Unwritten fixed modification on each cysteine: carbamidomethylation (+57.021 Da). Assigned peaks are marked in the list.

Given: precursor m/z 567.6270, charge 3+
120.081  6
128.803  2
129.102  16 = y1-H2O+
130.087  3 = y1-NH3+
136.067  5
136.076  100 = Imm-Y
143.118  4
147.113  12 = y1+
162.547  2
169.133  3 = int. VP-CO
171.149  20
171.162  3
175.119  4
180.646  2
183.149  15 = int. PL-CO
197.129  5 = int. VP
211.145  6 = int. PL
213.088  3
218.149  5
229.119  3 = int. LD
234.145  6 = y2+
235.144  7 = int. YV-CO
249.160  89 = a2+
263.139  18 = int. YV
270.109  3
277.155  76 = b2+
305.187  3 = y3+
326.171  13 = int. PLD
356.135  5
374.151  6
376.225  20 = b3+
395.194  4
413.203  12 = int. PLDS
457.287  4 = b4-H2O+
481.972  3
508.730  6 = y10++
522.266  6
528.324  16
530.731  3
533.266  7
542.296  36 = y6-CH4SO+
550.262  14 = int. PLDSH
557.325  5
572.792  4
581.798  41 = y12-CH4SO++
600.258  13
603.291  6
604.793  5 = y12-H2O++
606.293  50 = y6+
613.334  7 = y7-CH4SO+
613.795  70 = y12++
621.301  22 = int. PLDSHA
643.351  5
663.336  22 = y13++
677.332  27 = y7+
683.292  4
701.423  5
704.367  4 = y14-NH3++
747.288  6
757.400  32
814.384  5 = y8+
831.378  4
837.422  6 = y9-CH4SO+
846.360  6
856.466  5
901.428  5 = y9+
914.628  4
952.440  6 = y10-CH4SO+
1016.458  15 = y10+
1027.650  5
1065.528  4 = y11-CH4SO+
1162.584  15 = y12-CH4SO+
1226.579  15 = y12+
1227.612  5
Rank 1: LYVVPLDSHAPGM[+15.9949]ASK, 99%
PTMs: oxidation on M13; Formula: C76H121N19O23S; Calculated mass: 1699.8603 Da; Explained intensity: 78%; Cleavages seen: 11 of 15; Observed mass: 1699.859 Da; Order taken from the database: L1-Y2, P5-L6, P11-M13

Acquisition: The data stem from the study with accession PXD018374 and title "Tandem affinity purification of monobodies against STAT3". Species sampled: Homo sapiens. The spectra were recorded on Q Exactive.